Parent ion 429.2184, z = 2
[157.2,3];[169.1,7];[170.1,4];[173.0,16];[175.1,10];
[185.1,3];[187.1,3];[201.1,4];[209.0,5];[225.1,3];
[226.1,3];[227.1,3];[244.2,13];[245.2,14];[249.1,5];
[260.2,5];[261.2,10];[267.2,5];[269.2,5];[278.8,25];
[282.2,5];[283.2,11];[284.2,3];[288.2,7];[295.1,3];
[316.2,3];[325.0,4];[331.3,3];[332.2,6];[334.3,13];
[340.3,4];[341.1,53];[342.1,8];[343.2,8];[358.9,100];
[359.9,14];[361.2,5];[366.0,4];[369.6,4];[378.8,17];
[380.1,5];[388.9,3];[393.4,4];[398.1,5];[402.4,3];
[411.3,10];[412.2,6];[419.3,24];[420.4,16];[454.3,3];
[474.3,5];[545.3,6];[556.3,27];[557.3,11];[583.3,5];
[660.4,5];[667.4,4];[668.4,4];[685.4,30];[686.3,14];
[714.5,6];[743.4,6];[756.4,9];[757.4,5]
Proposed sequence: TAEHMIR
P(correct): 0.99
Not ruled out: none
Calculated mass: 856.4225 Da | Share of listed intensity explained: 34% | Cleavages seen: 6 of 6 | Neutral mass: 856.422 Da
Annotation: y5 (685.4), y4 (556.3), y4++ (278.8), y3 (419.3), y6++ (378.8), b2 (173.0), y5 iso1 (686.3), y5-H2O++ (334.3), y4 iso1 (557.3), y1 (175.1), y6 (756.4), y2 (288.2), y6 iso1 (757.4), y5-H2O (667.4), y1-H2O (157.2)

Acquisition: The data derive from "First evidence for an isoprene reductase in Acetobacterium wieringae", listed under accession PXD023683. Recorded for this sample: organism: enrichment culture (Acetobacterium wieringae and Comamonas sp.); material: cells; medium: H2/bicarbonate minimal medium; treatment: isoprene; time: 10 days. Cleavage enzyme: trypsin. Acquisition: HCD on Orbitrap Fusion Lumos. Low-resolution MS/MS; allow 0.5 m/z on fragment masses.